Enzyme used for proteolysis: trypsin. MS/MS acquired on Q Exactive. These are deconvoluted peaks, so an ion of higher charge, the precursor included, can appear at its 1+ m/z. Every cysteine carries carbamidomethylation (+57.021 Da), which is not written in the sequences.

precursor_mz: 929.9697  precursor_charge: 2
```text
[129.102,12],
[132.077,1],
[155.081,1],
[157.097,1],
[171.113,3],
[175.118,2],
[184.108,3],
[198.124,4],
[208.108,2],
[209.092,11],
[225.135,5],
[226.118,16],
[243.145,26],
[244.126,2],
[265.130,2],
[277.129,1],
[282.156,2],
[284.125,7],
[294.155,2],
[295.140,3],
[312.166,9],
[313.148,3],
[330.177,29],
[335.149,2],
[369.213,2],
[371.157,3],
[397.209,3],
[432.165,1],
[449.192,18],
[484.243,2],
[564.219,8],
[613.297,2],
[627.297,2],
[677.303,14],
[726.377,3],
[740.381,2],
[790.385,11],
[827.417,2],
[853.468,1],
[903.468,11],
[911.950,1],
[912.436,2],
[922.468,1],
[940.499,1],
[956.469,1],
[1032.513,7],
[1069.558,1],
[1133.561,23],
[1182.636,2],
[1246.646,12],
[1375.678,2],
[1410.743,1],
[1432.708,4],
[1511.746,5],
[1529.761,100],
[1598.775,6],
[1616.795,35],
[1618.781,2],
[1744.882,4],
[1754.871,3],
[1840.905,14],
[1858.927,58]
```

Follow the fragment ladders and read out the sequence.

Converting the precursor at m/z 929.9697 (2+) to neutral mass gives 1857.925 Da.

Reading from the C-terminal end, the y series starts at water plus a proton (19.018):
y1 175.118: +156.100 = R
y2 335.149: +160.031 = C(+57.02)
y3 449.192: +114.043 = N
y4 564.219: +115.027 = D
y5 677.303: +113.084 = L/I
y6 790.385: +113.082 = L/I
y7 903.468: +113.083 = L/I
y8 1032.513: +129.045 = E
y9 1133.561: +101.048 = T
y10 1246.646: +113.085 = L/I
y11 1375.678: +129.032 = E
y12 1432.708: +57.030 = G
y13 1529.761: +97.053 = P
y14 1616.795: +87.034 = S
y15 1744.882: +128.087 = K
Difference between MH+ and the last y ion: 114.05 = N

Reading the b ions from the N-terminus, with a proton (1.007) as the start:
b2 243.145: +242.138 = a mass that would fit E + L/I, or K + N
b3 330.177: +87.032 = S
b(n) 613.297: +283.120 = a mass that would fit P + W
b(n) 726.377: +113.080 = L/I
b(n) 827.417: +101.040 = T
b(n) 956.469: +129.052 = E
b(n) 1069.558: +113.089 = L/I
b(n) 1182.636: +113.078 = L/I
b(n) 1410.743: +228.107 = a mass that would fit D + L/I, or E + V, or M + P
Delta (MH+ - H2O - last b): 430.18 = an unresolved gap

The peptide that matches is NKSPGEITELILDNCR, with a calculated mass of 1857.925 Da. The mass differences alone cannot distinguish L from I.

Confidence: confident, 99%
Interpreted peaks: y1 at 175.118; y2 at 335.149; y3 at 449.192; y4 at 564.219; y5 at 677.303; y6 at 790.385; y7 at 903.468; y8 at 1032.513; y9 at 1133.561; y10 at 1246.646; y11 at 1375.678; y12 at 1432.708; y13 at 1529.761; y14 at 1616.795; y15 at 1744.882; b2 at 243.145; b3 at 330.177; b6 at 613.297; b7 at 726.377; b8 at 827.417; b9 at 956.469; b10 at 1069.558; b11 at 1182.636; b13 at 1410.743; y3-17 at 432.165; y13-18 at 1511.746; y14-18 at 1598.775; b2-18 at 225.135; b2-17 at 226.118; b3-18 at 312.166; b3-17 at 313.148; precursor at 1858.927; PG internal at 155.081; PGE internal at 284.125; SPGE internal at 371.157; PGEI internal at 397.209; PGEITE internal at 627.297